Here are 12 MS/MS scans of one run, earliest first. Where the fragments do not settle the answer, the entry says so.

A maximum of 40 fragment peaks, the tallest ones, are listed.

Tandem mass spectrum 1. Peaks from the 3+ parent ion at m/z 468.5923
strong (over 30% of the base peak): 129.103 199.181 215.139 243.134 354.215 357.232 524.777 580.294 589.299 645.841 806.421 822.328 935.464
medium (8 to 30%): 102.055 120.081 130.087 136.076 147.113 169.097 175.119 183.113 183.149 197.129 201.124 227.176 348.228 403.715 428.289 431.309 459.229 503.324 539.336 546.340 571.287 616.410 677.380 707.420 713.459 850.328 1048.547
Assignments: 175.119 (y1 +R) | 431.309 (y3 +KK) | 546.340 (y4 +D) | 677.380 (y5 +M) | 806.421 (y6 +E) | 403.715 (y6²⁺) | 935.464 (y7 +E) | 1048.547 (y8 +L) | 524.777 (y8²⁺) | 589.299 (y9²⁺ +E) | 645.841 (y10²⁺ +I) | 227.176 (b2 +II) | 459.229 (y7-H2O²⁺) | 580.294 (y9-H2O²⁺) | 199.181 (a2) | 215.139 (internal-IE-CO) | 243.134 (internal-IE) | 102.055 (Imm-E)
Candidate sequences: {"IIELEEMDKKR": "99%"}
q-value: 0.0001; Observed mass: 1402.755 Da; Order not fixed by the main ion series: none

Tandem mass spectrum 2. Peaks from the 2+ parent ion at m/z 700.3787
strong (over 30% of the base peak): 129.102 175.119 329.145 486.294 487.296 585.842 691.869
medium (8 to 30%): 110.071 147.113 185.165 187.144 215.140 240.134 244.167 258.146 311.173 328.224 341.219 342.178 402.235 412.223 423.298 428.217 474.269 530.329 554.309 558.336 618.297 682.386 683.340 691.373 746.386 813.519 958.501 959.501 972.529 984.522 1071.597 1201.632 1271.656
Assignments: 175.119 (y1 +R) | 972.529 (y9) | 1071.597 (y10 +V) | 585.842 (y11²⁺ +V) | 329.145 (b3 +NDV) | 428.217 (b4 +V) | 554.309 (y5-H2O) | 691.373 (precursor-H2O²⁺) | 691.869 (precursor-NH3²⁺)
Candidate sequences: {"NDVVVVAMSPGRR": "90%"}
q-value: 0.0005; Observed mass: 1398.743 Da; Order not fixed by the main ion series: N1-D2, V5-R12

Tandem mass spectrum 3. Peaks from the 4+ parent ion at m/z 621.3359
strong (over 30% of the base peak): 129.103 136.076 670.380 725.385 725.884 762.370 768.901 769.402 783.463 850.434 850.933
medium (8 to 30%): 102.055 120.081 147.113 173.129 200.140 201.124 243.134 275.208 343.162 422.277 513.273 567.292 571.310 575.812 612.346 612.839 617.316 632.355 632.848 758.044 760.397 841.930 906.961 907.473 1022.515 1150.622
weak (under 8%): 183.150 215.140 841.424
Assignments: 147.113 (y1 +K) | 275.208 (y2 +K) | 422.277 (y3 +F) | 1022.515 (y8) | 1150.622 (y9 +K) | 575.812 (y9²⁺) | 632.355 (y10²⁺ +I) | 725.385 (y12²⁺ +GE) | 768.901 (y13²⁺ +S) | 850.434 (y14²⁺ +Y) | 567.292 (y14³⁺) | 200.140 (b2 +AK) | 571.310 (b5 +LEE) | 670.380 (b6 +V) | 783.463 (b7 +L) | 129.103 (y1-H2O) | 841.424 (y14-H2O²⁺) | 841.930 (y14-NH3²⁺) | 215.140 (internal-LE-CO) | 243.134 (internal-LE) | 102.055 (Imm-E) | 120.081 (Imm-F) | 136.076 (Imm-Y) | 725.884 (y12²⁺ isotope) | 769.402 (y13²⁺ isotope) | 850.933 (y14²⁺ isotope)
Candidate sequences: {"AKLEEVLYSGEIKNDEELFKK": "99%"}
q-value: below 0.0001; Observed mass: 2481.314 Da; Order not fixed by the main ion series: A1-K2, L3-E5, G10-E11, N14-L18

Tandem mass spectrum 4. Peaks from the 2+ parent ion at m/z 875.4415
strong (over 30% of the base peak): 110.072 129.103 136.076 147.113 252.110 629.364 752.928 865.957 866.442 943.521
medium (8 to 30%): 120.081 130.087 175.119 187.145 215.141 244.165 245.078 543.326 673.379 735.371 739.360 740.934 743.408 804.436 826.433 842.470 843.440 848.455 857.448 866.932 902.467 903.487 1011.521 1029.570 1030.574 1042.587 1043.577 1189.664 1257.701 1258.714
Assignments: 147.113 (y1 +K) | 735.371 (y7) | 848.455 (y8 +L) | 1011.521 (y9 +Y) | 252.110 (b2 +HN) | 739.360 (b7) | 129.103 (y1-H2O) | 130.087 (y1-NH3) | 866.442 (precursor-H2O²⁺) | 866.932 (precursor-NH3²⁺) | 110.072 (Imm-H) | 136.076 (Imm-Y)
Candidate sequences: {"HNATMAIYLGTGMIEK": "90%"}
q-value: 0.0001; Observed mass: 1748.868 Da; Order not fixed by the main ion series: H1-N2, A3-I7, G10-E15

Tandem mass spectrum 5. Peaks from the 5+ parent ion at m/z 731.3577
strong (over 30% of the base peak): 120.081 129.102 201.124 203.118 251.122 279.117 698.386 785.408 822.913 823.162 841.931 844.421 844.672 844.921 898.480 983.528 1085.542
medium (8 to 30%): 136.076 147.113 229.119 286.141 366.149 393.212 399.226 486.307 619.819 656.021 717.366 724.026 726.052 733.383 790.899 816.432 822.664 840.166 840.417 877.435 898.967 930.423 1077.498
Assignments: 147.113 (y1 +K) | 717.366 (y6) | 816.432 (y7 +V) | 619.819 (y11²⁺) | 733.383 (y13²⁺ +NI) | 790.899 (y14²⁺ +D) | 1085.542 (y19²⁺) | 724.026 (y19³⁺) | 279.117 (b2 +FM) | 366.149 (b3 +S) | 129.102 (y1-H2O) | 898.480 (y8-NH3) | 251.122 (a2) | 120.081 (Imm-F) | 136.076 (Imm-Y)
Candidate sequences: {"FMSPDGKQTTDFKPSEYLDNIGEHVVGHNYVK": "90%"}
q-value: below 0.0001; Observed mass: 3651.752 Da; Order not fixed by the main ion series: F1-M2, P4-K13, P14-L18, N20-I21, G22-V25, G27-V31
Probably co-isolated: DIGLIIHMSAGTSISPDPNKK, charge 3, m/z 732.06; its peaks: 229.119 (b2) | 286.141 (b3) | 399.226 (b4) | 486.307 (y4) | 698.386 (y6)

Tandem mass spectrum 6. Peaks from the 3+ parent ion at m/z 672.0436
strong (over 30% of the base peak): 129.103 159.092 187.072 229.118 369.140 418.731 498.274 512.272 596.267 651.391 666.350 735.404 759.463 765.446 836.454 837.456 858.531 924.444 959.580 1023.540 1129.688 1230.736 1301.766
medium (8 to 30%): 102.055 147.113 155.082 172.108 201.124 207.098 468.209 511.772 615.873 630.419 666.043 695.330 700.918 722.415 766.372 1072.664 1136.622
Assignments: 147.113 (y1 +K) | 630.419 (y5) | 759.463 (y6 +E) | 858.531 (y7 +V) | 959.580 (y8 +T) | 1072.664 (y9 +L) | 1129.688 (y10 +G) | 1230.736 (y11 +T) | 615.873 (y11²⁺) | 1301.766 (y12 +A) | 651.391 (y12²⁺) | 700.918 (y13²⁺ +V) | 765.446 (y14²⁺ +E) | 129.103 (y1-H2O) | 369.140 (b4-NH3) | 468.209 (b5-NH3) | 596.267 (b6-H2O) | 695.330 (b7-H2O) | 766.372 (b8-H2O) | 924.444 (b10-H2O) | 172.108 (a2) | 666.043 (precursor-H2O³⁺) | 187.072 (internal-GE) | 201.124 (internal-TV) | 229.118 (internal-EV) | 102.055 (Imm-E)
Candidate sequences: {"QAGEVEVATGLTVEELKLK": "50%", "QAGEVEVATGLTVEEIKLK": "50%"}
Mass alone cannot separate the I and L versions.
Observed mass: 2013.109 Da

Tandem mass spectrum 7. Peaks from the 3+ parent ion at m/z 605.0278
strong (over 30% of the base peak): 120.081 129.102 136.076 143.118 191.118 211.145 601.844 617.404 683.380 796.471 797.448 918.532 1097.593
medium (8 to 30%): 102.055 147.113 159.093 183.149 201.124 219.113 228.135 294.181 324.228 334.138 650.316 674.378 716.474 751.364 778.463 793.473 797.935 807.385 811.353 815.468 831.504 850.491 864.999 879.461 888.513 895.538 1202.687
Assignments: 147.113 (y1 +K) | 294.181 (y2 +F) | 617.404 (y5 +PLI) | 716.474 (y6 +V) | 831.504 (y7 +D) | 918.532 (y8 +S) | 793.473 (y14²⁺) | 850.491 (y15²⁺ +N) | 228.135 (b2 +IN) | 796.471 (b7) | 895.538 (b8 +V) | 1097.593 (b10 +SD) | 129.102 (y1-H2O) | 601.844 (y11-NH3²⁺) | 778.463 (b7-H2O) | 183.149 (internal-PL-CO) | 201.124 (internal-TV) | 211.145 (internal-PL) | 324.228 (internal-PLI) | 120.081 (Imm-F)
Candidate sequences: {"INIRPTTVSDVPLIFK": "99%"}
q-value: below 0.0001; Observed mass: 1812.062 Da; Order not fixed by the main ion series: I3-T7, P12-I14
Probably co-isolated: AFDIYPLIKTPENYK, charge 3, m/z 604.66; its peaks: 219.113 (b2) | 334.138 (b3) | 650.316 (y5) | 751.364 (y6) | 879.461 (y7) | 1202.687 (y10)

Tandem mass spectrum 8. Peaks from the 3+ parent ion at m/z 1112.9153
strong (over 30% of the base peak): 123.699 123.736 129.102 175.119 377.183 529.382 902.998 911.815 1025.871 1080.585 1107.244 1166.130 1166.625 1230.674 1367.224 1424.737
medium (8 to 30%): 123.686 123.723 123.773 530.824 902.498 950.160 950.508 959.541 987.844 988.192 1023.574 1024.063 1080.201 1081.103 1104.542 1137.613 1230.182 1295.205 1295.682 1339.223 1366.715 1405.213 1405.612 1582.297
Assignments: 175.119 (y1 +R) | 529.382 (y4 +LIK) | 530.824 (y8²⁺) | 902.498 (y15²⁺) | 1023.574 (y17²⁺ +EL) | 1137.613 (y19²⁺ +DI) | 1166.130 (y20²⁺ +G) | 1230.182 (y21²⁺ +K) | 1366.715 (y24²⁺ +GSE) | 377.183 (b3 +VYN) | 950.508 (y16-NH3²⁺) | 1107.244 (precursor-NH3³⁺) | 902.998 (y15²⁺ isotope) | 1166.625 (y20²⁺ isotope) | 1230.674 (y21²⁺ isotope) | 1367.224 (y24²⁺ isotope)
Candidate sequences: {"VYNLDGSEKGDIELPAVFEAEYRPDLIKR": "90%"}
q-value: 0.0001; Observed mass: 3335.724 Da; Order not fixed by the main ion series: V1-N3, L4-D5, G6-E8, D11-I12, E13-L14, P15-E21, Y22-D25, L26-K28

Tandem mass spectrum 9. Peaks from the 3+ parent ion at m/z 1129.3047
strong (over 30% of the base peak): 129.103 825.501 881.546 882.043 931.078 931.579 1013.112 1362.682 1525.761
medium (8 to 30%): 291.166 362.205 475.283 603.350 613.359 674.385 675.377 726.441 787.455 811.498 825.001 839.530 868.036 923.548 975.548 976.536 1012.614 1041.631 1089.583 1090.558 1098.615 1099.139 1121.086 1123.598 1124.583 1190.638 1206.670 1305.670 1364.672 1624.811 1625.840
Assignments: 291.166 (y3 +GSK) | 362.205 (y4 +A) | 475.283 (y5 +L) | 603.350 (y7 +GA) | 674.385 (y8 +A) | 787.455 (y9 +I) | 975.548 (y11 +ST) | 1089.583 (y12 +N) | 1190.638 (y13 +T) | 1305.670 (y14 +D) | 1362.682 (y15 +G) | 1525.761 (y16 +Y) | 1624.811 (y17 +V) | 613.359 (b5) | 726.441 (b6 +L) | 839.530 (b7 +L) | 825.001 (b14²⁺) | 881.546 (b15²⁺ +L) | 931.078 (b16²⁺ +V) | 1012.614 (b17²⁺ +Y) | 1098.615 (b19²⁺ +GD) | 129.103 (y1-H2O) | 825.501 (b14²⁺ isotope) | 882.043 (b15²⁺ isotope) | 931.579 (b16²⁺ isotope) | 1013.112 (b17²⁺ isotope)
Candidate sequences: {"KIEEILLKEKPDLVLVYGDTNSTIAGALAGSK": "99%"}
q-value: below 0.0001; Observed mass: 3384.892 Da; Order not fixed by the main ion series: K1-I5, K8-V14, S22-T23, G26-A27, G30-K32

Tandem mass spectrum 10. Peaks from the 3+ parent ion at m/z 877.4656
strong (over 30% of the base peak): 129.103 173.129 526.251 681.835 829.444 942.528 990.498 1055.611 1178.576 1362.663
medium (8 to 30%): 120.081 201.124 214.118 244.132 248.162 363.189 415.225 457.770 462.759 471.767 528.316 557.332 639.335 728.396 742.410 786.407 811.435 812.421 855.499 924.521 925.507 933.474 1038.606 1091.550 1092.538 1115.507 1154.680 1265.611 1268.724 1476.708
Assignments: 248.162 (y2 +TK) | 363.189 (y3 +D) | 526.251 (y4 +Y) | 639.335 (y5 +I) | 786.407 (y6 +F) | 933.474 (y7 +F) | 990.498 (y8 +G) | 1091.550 (y9 +T) | 1178.576 (y10 +S) | 1265.611 (y11 +S) | 1362.663 (y12 +P) | 681.835 (y12²⁺) | 1476.708 (y13 +N) | 201.124 (b2 +SI) | 557.332 (b5 +DKI) | 728.396 (b7 +GN) | 829.444 (b8 +T) | 415.225 (b8²⁺) | 942.528 (b9 +L) | 471.767 (b9²⁺) | 1055.611 (b10 +I) | 528.316 (b10²⁺) | 1154.680 (b11 +V) | 1268.724 (b12 +N) | 129.103 (y1-H2O) | 811.435 (b8-H2O) | 812.421 (b8-NH3) | 924.521 (b9-H2O) | 925.507 (b9-NH3) | 462.759 (b9-H2O²⁺) | 173.129 (a2) | 214.118 (internal-VN) | 244.132 (internal-DK) | 120.081 (Imm-F)
Candidate sequences: {"SIDKIGNTLIVNPSSTGFFIYDTK": "99%"}
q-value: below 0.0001; Observed mass: 2629.375 Da; Order not fixed by the main ion series: S1-I2, D3-I5, G6-N7, T23-K24

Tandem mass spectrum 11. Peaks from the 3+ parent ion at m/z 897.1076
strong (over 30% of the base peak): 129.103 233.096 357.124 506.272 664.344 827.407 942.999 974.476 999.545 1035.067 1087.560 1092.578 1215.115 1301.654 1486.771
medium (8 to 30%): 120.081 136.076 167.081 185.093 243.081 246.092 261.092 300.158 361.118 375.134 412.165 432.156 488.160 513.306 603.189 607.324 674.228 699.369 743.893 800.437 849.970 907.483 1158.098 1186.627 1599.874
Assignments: 506.272 (y4) | 607.324 (y5 +T) | 664.344 (y6 +G) | 827.407 (y7 +Y) | 974.476 (y8 +F) | 1087.560 (y9 +L) | 1186.627 (y10 +V) | 1301.654 (y11 +D) | 1486.771 (y13 +GK) | 743.893 (y13²⁺) | 1599.874 (y14 +L) | 800.437 (y14²⁺) | 849.970 (y15²⁺ +V) | 907.483 (y16²⁺ +D) | 942.999 (y17²⁺ +A) | 999.545 (y18²⁺ +L) | 1035.067 (y19²⁺ +A) | 1092.578 (y20²⁺ +D) | 1158.098 (y21²⁺ +M) | 1215.115 (y22²⁺ +N) | 261.092 (b2 +EM) | 375.134 (b3 +N) | 243.081 (b2-H2O) | 357.124 (b3-H2O) | 488.160 (b4-H2O) | 603.189 (b5-H2O) | 674.228 (b6-H2O) | 233.096 (a2) | 167.081 (internal-PS-H2O) | 185.093 (internal-PS) | 246.092 (internal-MN) | 300.158 (internal-DAL) | 361.118 (internal-NMD) | 432.156 (internal-NMDA) | 120.081 (Imm-F) | 136.076 (Imm-Y)
Candidate sequences: {"EMNMDALADVLGKDVLFYGTPSFR": "99%"}
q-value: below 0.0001; Observed mass: 2688.301 Da; Order not fixed by the main ion series: E1-M2, G12-K13, P21-R24

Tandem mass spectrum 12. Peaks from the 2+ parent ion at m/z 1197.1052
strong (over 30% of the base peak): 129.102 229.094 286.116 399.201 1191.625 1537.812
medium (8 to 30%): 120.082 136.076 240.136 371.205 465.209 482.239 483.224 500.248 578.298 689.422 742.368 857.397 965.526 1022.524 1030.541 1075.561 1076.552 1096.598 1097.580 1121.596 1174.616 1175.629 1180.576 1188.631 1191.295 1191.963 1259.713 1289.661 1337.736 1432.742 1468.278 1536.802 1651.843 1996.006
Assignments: 689.422 (y7) | 965.526 (y9 +FE) | 1536.802 (y14) | 1651.843 (y15 +D) | 229.094 (b2 +NN) | 286.116 (b3 +G) | 399.201 (b4 +I) | 500.248 (b5 +T) | 742.368 (b7 +LE) | 857.397 (b8 +D) | 482.239 (b5-H2O) | 483.224 (b5-NH3) | 371.205 (a4) | 120.082 (Imm-F) | 1537.812 (y14 isotope)
Candidate sequences: {"NNGITLEDPTELMFEKVVGSLS": "90%"}
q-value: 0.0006; Observed mass: 2392.196 Da; Order not fixed by the main ion series: L6-E7, P9-M13, F14-E15, K16-S22

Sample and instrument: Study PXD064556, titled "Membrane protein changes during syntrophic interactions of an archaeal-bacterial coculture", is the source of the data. Organisms in this study: Nitratidesulfovibrio vulgaris str. Hildenborough and Methanococcus maripaludis S2. Sample conditions: treatment: monoculture; material: whole cells; medium: CCMA medium, anaerobic, 37 °C; time: stationary phase. Cleaved with trypsin. Run on Orbitrap Exploris 480, fragmented with HCD.